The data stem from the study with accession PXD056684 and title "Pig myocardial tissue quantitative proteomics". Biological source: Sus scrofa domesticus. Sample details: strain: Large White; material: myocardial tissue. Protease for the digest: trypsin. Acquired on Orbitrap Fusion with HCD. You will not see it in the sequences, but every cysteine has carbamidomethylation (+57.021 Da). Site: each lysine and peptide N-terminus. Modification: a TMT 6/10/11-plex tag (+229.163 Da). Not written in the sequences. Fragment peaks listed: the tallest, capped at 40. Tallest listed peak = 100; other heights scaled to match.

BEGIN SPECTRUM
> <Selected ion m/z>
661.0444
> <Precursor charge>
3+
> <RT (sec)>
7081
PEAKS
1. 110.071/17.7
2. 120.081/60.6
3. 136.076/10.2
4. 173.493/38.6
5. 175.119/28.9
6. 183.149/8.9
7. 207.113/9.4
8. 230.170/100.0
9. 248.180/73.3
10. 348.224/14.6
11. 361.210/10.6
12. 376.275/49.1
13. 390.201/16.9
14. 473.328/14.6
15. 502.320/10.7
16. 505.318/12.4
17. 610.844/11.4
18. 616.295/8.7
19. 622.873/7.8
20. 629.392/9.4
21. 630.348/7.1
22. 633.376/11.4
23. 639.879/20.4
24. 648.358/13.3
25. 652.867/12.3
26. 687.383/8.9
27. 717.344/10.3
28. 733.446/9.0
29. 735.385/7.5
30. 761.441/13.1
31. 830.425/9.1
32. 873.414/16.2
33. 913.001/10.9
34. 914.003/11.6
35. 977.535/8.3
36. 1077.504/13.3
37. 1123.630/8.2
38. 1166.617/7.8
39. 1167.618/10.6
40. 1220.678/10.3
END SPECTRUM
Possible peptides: {"MISSLPIEADKYR": 0.99}
Molecular formula: C83[13C]8H151N19[15N]2O25S
Precursor mass error: -0.3 ppm
Matched intensity: 32%
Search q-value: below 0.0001
Neutral mass: 1980.111 Da
Order not fixed by the main ion series: I2-S4, I7-D10, K11-Y12
Ion assignments: [(175.119, "y1 +R"), (348.224, "y3 2+ +KY"), (1123.630, "y7"), (1220.678, "y8 +P"), (610.844, "y8 2+"), (361.210, "b1 +M"), (648.358, "b4 +ISS"), (761.441, "b5 +L"), (630.348, "b4-H2O"), (733.446, "a5"), (136.076, "immonium Y"), (230.170, "whole tag")]